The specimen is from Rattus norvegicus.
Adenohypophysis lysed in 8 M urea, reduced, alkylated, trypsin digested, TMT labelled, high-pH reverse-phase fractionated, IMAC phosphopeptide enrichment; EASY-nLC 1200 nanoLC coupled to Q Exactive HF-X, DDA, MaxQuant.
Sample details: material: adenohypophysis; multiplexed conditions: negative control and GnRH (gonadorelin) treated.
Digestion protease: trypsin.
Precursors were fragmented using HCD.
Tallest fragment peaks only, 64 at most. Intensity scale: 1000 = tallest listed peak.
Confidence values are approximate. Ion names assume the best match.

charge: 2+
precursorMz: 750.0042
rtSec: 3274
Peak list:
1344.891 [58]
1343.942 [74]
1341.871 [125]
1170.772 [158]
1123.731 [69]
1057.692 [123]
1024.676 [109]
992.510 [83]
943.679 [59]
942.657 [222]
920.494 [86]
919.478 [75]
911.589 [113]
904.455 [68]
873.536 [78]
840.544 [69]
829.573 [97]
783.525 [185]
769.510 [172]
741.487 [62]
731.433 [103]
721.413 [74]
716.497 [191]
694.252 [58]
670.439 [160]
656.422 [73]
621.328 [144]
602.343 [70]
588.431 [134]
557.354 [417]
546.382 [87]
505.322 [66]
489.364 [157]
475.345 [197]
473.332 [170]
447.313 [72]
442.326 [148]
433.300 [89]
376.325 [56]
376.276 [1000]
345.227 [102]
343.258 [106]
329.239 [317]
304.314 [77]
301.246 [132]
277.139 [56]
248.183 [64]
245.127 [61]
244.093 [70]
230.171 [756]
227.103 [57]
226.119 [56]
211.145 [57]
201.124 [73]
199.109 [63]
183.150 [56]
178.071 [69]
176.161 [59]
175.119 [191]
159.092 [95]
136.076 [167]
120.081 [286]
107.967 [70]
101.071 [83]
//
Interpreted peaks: y(1) at 376.276, tag ion at 230.171, b(3) at 557.354, b(1) at 329.239, y(6) at 942.657, y(2) at 475.345, y(4) at 716.497, b(5) at 783.525, b(4) at 670.439, y(8) at 1170.772, b(2) at 442.326, y(3) at 588.431, a(1) at 301.246, y(7) at 1057.692, b(6) at 911.589, b(7) at 1024.676, y(5) at 829.573, immonium Q at 101.071, b(8) at 1123.731, precursor-NH3++ at 741.487
Sequence: (tmt)-VIDLIQLVK(tmt) [secure, 99%]
Molecular formula: C65[13C]8H129N13[15N]2O17; Calculated monoisotopic mass: 1497.9900 Da; Mass error: +2.6 ppm; Explained intensity: 54%; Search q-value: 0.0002; Protein: CDK5 regulatory subunit-associated protein 2 (Cdk5rap2, Q9JLH5); Neutral mass: 1497.994 Da